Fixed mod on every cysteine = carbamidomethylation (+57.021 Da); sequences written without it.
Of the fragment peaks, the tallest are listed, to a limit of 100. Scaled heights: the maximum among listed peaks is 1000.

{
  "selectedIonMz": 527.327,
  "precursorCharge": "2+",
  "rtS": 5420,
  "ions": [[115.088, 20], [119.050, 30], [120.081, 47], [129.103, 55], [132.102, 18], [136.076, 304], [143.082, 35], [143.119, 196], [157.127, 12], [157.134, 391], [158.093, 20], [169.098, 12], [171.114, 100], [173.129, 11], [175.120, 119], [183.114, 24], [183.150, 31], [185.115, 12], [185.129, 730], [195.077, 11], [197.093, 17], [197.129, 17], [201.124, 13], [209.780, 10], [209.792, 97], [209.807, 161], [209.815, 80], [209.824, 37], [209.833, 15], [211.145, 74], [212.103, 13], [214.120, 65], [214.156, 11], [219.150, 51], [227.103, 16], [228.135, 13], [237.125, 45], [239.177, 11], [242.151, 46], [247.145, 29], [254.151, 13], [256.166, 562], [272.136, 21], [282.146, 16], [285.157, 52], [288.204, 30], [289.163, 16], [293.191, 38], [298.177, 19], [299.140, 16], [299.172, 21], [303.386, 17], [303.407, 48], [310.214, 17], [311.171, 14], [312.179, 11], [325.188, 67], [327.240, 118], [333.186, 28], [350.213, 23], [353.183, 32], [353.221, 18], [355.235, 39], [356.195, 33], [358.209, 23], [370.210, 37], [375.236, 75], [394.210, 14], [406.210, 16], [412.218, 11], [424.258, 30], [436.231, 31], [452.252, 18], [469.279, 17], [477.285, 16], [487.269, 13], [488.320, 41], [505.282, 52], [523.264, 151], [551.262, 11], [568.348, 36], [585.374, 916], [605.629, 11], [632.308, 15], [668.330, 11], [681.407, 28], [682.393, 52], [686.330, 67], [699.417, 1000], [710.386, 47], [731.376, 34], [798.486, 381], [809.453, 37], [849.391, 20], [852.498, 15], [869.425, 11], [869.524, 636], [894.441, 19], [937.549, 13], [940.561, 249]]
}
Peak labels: internal AA-CO (115.088), internal AA (143.082), internal AV-CO (143.119), a2 (157.134), y1-NH3 (158.093), internal AV (171.114), internal IS-CO (173.129), y1 (175.120), internal IS-H2O (183.114), internal PI-CO (183.150), b2 (185.129), internal IS (201.124), internal PI (211.145), internal NP (212.103), internal VN (214.120), internal AAV (242.151), b3 (256.166), internal AVN (285.157), y2 (288.204), y5²⁺ (293.191), internal PIS (298.177), internal VNP (311.171), internal NPI (325.188), a4 (327.240), y6²⁺ (350.213), b4 (355.235), internal AAVN (356.195), y3-NH3 (358.209), y3 (375.236), internal NPIS (412.218), internal VNPI (424.258), b5-NH3 (452.252), b5 (469.279), y4 (488.320), y5-NH3 (568.348), y5 (585.374), y6-H2O (681.407), y6-NH3 (682.393), y6 (699.417), y7 (798.486), y8-NH3 (852.498), y8 (869.524), y9 (940.561)
Peptide: LAAVNPISIR (99%)
PTMs: none
Calculated monoisotopic mass: 1052.6342 Da
Explained intensity: 76%
Bonds covered: 9 of 9
Protein's organism: Drosophila melanogaster

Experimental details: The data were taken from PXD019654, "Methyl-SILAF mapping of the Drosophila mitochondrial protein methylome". The sample derives from Drosophila melanogaster. The study maps mitochondrial protein methylation in Drosophila larvae using stable isotope labelling of amino acids in flies (methyl-SILAF) on holidic food. These runs appear to test whether folate species contribute methyl groups to proteins: larvae were fed heavy-labelled serine and total lysates were compared with a background run. The protein sample was treated with trypsin for digestion. Fragmentation type: HCD.